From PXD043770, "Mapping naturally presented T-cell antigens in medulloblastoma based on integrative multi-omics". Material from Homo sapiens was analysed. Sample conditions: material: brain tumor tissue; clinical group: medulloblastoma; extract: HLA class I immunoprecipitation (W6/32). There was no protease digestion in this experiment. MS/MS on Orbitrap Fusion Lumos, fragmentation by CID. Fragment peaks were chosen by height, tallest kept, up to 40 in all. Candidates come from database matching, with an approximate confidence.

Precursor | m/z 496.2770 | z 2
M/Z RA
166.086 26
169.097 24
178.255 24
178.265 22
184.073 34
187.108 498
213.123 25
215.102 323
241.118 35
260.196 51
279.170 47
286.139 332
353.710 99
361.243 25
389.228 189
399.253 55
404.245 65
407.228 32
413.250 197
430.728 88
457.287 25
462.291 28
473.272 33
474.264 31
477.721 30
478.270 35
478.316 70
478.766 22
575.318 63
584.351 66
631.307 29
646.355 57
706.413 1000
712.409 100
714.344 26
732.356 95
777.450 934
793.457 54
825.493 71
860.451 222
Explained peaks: 706.41 = y6 | 777.45 = y7 | 187.11 = a2 | 286.14 = b3 | 215.10 = b2 | 860.45 = b8 | 389.23 = y7^2 | 353.71 = y6^2 | 732.36 = b7 | 430.73 = b8^2 | 575.32 = PFTTK internal | 260.20 = y2 | 631.31 = b6 | 462.29 = y4 | 714.34 = b7-H2O | 361.24 = y3 | 169.10 = AP internal
Putative IDs:
1. DVAPFTTKI: 0.99
Precursor mass error: +0.9 ppm | Share of listed intensity explained: 78% | Neutral mass: 990.539 Da | Order not fixed by the main ion series: D1-V2, P4-F5